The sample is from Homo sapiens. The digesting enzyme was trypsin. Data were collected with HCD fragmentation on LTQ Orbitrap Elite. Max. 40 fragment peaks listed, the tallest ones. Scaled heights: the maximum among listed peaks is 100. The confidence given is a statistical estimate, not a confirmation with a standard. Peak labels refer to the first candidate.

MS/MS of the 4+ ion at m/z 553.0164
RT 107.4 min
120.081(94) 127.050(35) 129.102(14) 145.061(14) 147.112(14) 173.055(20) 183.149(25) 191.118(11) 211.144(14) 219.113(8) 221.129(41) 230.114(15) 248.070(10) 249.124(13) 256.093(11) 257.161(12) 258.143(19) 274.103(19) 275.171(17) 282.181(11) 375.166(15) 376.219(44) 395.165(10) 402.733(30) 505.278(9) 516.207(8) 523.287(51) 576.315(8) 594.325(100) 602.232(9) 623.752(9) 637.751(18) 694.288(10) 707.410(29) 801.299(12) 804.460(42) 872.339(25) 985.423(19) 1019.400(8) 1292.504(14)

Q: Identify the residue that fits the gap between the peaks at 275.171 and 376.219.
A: Peak-to-peak difference 101.048; matches threonine (T), residue mass 101.048.

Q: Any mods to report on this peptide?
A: Yes, the peptide has carbamidomethylation on C6.

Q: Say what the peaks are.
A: 147.112 [y1+], 275.171 [y2+], 376.219 [y3+], 523.287 [y4+], 594.325 [y5+], 707.410 [y6+], 804.460 [y7+], 402.733 [y7++], 173.055 [b2+], 274.103 [b3+], 1292.504 [b12+], 129.102 [y1-H2O+], 257.161 [y2-H2O+], 258.143 [y2-NH3+], 505.278 [y4-H2O+], 576.315 [y5-H2O+], 256.093 [b3-H2O+], 602.232 [b11-H2O++], 637.751 [b12-H2O++], 694.288 [b13-H2O++], 145.061 [a2+], 183.149 [int(LP-CO)], 191.118 [int(AF-CO)], 211.144 [int(LP)], 219.113 [int(AF)], 221.129 [int(TF-CO)], 230.114 [int(TQ)], 248.070 [int(SC[Carbamidomethyl])], 249.124 [int(TF)], 282.181 [int(ALP)], 395.165 [int(GHEA)], 120.081 [F immonium]

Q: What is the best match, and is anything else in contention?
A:
1. GDTFSC[Carbamidomethyl]MVGHEALPLAFTQK: 0.99